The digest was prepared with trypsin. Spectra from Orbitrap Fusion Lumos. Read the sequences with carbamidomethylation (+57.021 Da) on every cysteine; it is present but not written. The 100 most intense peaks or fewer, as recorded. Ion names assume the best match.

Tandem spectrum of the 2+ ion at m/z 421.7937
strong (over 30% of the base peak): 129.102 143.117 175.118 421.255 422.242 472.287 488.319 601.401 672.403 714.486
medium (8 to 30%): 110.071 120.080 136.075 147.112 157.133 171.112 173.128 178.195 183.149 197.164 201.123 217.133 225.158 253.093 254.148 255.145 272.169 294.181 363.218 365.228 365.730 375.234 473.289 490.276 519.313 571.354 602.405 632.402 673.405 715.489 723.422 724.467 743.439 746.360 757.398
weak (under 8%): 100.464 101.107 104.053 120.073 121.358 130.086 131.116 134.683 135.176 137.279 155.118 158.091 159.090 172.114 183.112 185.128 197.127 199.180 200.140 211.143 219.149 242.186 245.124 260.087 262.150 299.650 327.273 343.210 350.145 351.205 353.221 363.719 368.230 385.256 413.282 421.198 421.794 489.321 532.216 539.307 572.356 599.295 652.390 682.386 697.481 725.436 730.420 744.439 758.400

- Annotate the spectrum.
  a1 at 101.107, y1-NH3 at 158.091, y1 at 175.118, b2-NH3 at 225.158, b2 at 242.186, y2-NH3 at 245.124, y2 at 262.150, a3 at 327.273, y3 at 375.234, parent-NH3 2+ at 413.282, parent 2+ at 421.794, y4 at 488.319, y4 iso1 at 489.321, y5 at 601.401, y5 iso1 at 602.405, y6 at 714.486, y6 iso1 at 715.489

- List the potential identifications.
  {"KLLLLSR": 0.99}